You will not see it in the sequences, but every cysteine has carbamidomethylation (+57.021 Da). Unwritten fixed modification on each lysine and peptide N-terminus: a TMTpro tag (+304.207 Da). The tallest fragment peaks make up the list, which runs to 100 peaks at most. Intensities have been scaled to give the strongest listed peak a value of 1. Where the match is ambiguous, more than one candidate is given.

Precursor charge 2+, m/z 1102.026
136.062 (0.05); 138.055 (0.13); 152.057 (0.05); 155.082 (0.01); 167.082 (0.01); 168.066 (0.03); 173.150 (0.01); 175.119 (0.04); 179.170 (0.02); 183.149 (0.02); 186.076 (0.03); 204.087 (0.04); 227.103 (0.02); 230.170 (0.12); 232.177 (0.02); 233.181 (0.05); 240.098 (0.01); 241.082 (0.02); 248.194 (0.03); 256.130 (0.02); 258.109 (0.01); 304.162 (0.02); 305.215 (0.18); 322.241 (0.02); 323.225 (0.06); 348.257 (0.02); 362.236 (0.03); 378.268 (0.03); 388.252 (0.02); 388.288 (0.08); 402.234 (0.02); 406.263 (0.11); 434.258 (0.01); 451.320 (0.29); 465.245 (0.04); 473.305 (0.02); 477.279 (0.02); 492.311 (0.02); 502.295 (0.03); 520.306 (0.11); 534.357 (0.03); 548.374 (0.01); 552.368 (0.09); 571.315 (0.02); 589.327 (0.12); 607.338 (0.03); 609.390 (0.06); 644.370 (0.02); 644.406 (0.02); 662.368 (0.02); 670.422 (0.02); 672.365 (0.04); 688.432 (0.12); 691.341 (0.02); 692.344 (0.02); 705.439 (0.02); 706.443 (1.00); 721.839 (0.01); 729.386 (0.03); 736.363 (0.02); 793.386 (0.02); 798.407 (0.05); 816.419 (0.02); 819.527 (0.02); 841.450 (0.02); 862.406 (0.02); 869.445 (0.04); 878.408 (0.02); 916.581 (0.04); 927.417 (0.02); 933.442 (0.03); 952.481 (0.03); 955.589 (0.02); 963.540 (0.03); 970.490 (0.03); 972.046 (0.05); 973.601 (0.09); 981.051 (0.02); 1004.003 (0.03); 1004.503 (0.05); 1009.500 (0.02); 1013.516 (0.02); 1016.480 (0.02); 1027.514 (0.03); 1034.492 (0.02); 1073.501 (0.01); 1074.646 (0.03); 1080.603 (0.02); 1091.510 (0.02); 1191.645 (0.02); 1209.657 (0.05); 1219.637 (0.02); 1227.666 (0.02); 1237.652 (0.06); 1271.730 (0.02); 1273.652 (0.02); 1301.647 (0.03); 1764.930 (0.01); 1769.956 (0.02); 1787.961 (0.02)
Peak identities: 155.08: internal GP; 256.13: internal TGP; 305.22: tag ion; 378.27: a(1)+; 406.26: b(1)+; 451.32: y(1)+; 492.31: a(2)+; 502.30: b(2)-H2O+; 520.31: b(2)+; 534.36: y(2)-H2O+; 552.37: y(2)+; 589.33: b(3)-H3PO4+; 609.39: y(3)+; 688.43: y(4)-H2O+; 706.44: y(4)+; 736.36: b(4)-H3PO4+; 793.39: b(5)-H3PO4+; 819.53: y(5)+; 916.58: y(6)+; 955.59: y(7)-H2O+; 973.60: y(7)+; 1074.65: y(8)+; 1271.73: y(11)-H3PO4+
Interpretation: TNS(+79.97)M(+15.99)GS(+79.97)ATGPLPGTK
Confidence in the match: good
Runners-up: n/a
Mods: phosphorylation on S3, oxidation on M4 and phosphorylation on S6
Intensity explained: 53%
Backbone bonds with an ion: 10 of 14
Observed mass: 2202.037 Da

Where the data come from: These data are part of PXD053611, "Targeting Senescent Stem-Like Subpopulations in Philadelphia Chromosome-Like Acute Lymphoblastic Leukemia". Sample source (organism): Mus musculus. Proteins were cut into peptides with trypsin. Fragmentation by HCD; spectra measured on Q Exactive HF.